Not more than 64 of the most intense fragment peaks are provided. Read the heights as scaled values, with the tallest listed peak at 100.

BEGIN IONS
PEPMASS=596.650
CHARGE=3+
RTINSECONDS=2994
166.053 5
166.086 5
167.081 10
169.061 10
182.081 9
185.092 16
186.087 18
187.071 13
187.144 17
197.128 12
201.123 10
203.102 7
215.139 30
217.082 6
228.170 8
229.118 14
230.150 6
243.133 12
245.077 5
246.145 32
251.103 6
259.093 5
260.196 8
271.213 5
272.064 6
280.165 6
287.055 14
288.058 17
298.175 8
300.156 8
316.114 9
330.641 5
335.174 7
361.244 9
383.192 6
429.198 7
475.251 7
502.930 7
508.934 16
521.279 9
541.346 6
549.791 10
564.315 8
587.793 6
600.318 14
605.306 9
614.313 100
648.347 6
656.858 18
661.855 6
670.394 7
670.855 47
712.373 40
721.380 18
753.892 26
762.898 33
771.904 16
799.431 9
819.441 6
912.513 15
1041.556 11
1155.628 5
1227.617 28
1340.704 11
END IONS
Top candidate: GQKKVEELEGEITTLN (firm)
Theoretical neutral mass: 1786.9313 Da; Intensity explained: 69%; Bonds covered: 11 of 15; Source protein: Bone marrow stromal antigen 2 (BST2, Q10589); Location: 109-124; Measured neutral mass: 1786.928 Da; Order not shown by the fragments: G1-Q2, K3-V5, L15-N16
Explained peaks: b11 2+ = 614.313 | b12 2+ = 670.855 | b13-H2O 2+ = 712.373 | b14-H2O 2+ = 762.898 | y2 = 246.145 | IT internal = 215.139 | b11 = 1227.617 | b2 = 186.087 | b13 2+ = 721.380 | IT-CO internal = 187.144 | b14 2+ = 771.904 | TT-H2O internal = 185.092 | b8 = 912.513 | y2-NH3 = 229.118 | EG internal = 187.071 | EL internal = 243.133 | IT-H2O internal = 197.128 | b9 = 1041.556 | b12 = 1340.704 | b10 2+ = 549.791 | b2-NH3 = 169.061 | EGE internal = 316.114 | b7 = 799.431 | b11-H2O 2+ = 605.306 | b9 2+ = 521.279 | LEG internal = 300.156 | KV internal = 228.170 | b6 = 670.394 | TT internal = 203.102 | ELEG internal = 429.198 | b15-H2O 2+ = 819.441 | b12-H2O 2+ = 661.855 | b5 = 541.346 | EE internal = 259.093

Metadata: This sample is of Homo sapiens origin. The study tests how the acetonitrile concentration used to elute MHC class I ligands from C18 cartridges changes which ligands are recovered, including modified peptides and allele-specific ligands. Immunoprecipitated MHC eluates from one cell line lysate were split and eluted with 5%, 20%, 35%, 50% acetonitrile or a sequential mix. The data also support a new MHC class I ligand prediction algorithm. Digestion: none; peptides measured without protease treatment. These are HCD spectra acquired on Q Exactive.